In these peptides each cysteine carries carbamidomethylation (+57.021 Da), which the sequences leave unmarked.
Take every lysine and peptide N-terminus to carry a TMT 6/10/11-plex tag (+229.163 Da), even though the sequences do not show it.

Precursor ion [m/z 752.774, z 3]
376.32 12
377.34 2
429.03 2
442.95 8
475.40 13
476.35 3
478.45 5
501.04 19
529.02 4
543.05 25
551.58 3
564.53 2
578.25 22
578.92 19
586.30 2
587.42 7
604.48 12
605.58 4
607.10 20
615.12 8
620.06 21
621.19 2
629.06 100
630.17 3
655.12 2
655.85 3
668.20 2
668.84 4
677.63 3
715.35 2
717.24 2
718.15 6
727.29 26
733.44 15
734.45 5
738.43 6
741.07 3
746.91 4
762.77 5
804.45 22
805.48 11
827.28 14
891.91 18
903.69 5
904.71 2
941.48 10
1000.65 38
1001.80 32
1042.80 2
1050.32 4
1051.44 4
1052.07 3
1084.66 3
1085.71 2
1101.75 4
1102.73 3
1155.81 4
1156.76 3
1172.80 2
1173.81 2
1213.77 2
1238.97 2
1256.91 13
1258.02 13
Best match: KPAEAEATPVAEEVK, probability 0.99
PTMs: only the fixed ones; Chemical formula: C92[13C]12H173N20[15N]3O31; Matched intensity: 71%; Bonds covered: 11 of 14; Protein: Topoisomerase I C-terminal domain-containing protein (PAPYR_2205, A0ABQ8UPT7); Neutral mass: 2255.300 Da; Order taken from the database: K1-E4
Identified fragments:
376.32,y1
475.40,y2
604.48,y3
733.44,y4
804.45,y5
903.69,y6
1000.65,y7
501.04,y7^2
1101.75,y8
551.58,y8^2
1172.80,y9
442.95,b4^2
478.45,b5^2
1084.66,b6
1155.81,b7
1256.91,b8
629.06,b8^2
677.63,b9^2
727.29,b10^2
827.28,b12^2
891.91,b13^2
941.48,b14^2
620.06,b8-H2O^2
543.05,b6^2 or y8-NH3^2
377.34,y1 M+1
476.35,y2 M+1
605.58,y3 M+1
734.45,y4 M+1
805.48,y5 M+1
904.71,y6 M+1
1085.71,b6 M+1
1102.73,y8 M+1
1156.76,b7 M+1
1258.02,b8 M+1

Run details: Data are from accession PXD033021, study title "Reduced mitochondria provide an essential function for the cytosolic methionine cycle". The sample under study is from Paratrimastix pyriformis. Recorded for this sample: material: cells; tmt channels: differential centrifugation subcellular fractions (LOPIT). Digestion protease: trypsin. Acquisition details: instrument Orbitrap Fusion, fragmentation CID. MS2 resolution: low (0.5 m/z tolerance).